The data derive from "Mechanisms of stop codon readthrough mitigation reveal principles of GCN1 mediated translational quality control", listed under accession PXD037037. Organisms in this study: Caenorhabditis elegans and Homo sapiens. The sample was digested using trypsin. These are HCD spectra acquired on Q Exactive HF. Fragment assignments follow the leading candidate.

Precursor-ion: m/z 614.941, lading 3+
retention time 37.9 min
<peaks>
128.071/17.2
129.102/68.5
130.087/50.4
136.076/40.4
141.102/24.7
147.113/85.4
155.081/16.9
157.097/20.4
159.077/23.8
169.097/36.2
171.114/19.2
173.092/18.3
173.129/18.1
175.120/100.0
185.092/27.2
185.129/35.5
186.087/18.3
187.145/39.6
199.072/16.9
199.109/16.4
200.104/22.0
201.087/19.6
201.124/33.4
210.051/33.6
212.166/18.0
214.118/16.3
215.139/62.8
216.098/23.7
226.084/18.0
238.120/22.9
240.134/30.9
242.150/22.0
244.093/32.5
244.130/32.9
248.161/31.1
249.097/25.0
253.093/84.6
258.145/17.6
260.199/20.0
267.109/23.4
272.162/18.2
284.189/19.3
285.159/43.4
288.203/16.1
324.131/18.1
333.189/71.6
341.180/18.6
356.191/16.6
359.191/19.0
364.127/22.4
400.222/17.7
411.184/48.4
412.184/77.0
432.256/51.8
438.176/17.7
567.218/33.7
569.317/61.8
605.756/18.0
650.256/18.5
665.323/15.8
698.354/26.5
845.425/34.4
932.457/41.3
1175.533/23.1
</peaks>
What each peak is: y1 = 175.120, int VAS-18 = 240.134, b2 = 253.093, int VAS = 258.145, y5^2+ = 285.159, b3 = 324.131, y3 = 333.189, y4 = 432.256, b4 = 438.176, b5 = 567.218, y5 = 569.317, b6-18 = 650.256, y6 = 698.354, y7 = 845.425, y8 = 932.457, y10 = 1175.533
Putative peptide: HDANETNESFEHVASR
Posterior probability: 99%
Modified residues: none
Theoretical neutral mass: 1841.7929 Da
Explained intensity: 33%
Backbone bonds with an ion: 12 of 15
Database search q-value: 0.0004
Protein: Autophagy-related protein 2 (atg-2, Q21480)
Residues: 1400-1415
Precursor neutral mass: 1841.801 Da
Residues whose order the peaks leave open: H1-D2, N7-E8, A14-S15